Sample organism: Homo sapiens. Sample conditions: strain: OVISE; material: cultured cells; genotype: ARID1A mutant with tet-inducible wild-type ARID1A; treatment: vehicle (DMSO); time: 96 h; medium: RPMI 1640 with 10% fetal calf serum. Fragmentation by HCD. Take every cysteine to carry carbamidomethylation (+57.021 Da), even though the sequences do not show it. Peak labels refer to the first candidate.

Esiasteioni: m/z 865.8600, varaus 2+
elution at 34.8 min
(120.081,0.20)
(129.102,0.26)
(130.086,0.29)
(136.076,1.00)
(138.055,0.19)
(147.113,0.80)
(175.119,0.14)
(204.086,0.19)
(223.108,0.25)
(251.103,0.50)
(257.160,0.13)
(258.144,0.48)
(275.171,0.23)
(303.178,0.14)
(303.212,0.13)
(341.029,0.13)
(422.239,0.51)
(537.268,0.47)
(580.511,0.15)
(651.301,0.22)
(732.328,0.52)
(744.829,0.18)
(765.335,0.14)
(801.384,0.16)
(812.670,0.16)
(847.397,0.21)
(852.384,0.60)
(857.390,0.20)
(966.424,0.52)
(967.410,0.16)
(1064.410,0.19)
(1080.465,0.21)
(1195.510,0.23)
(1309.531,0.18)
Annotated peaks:
ion	m/z
y1 +K	147.113
y2 +Q	275.171
y3 +F	422.239
y4 +D	537.268
y5 +N	651.301
y7 +SN	852.384
y8 +N	966.424
y9 +N	1080.465
y10 +N[+0.9840]	1195.510
y11 +N	1309.531
b2 +YS	251.103
y1-H2O	129.102
y1-NH3	130.086
y2-H2O	257.160
y2-NH3	258.144
a2	223.108
Imm-F	120.081
Imm-Y	136.076
Putative peptide: YSGNNN[+0.9840]NNSNNDFQK [0.60]; alternatively YSGNNNNN[+0.9840]SNNDFQK [0.10]; alternatively YSGNN[+0.9840]NNNSNNDFQK [0.10]; alternatively YSGNNNNNSNNDFQK via the M+1 peak [0.05]
Protein: Thyroid hormone receptor-associated protein 3 (THRAP3, Q9Y2W1); Residues: 848-862; Taxon: Homo sapiens; Precursor neutral mass: 1729.705 Da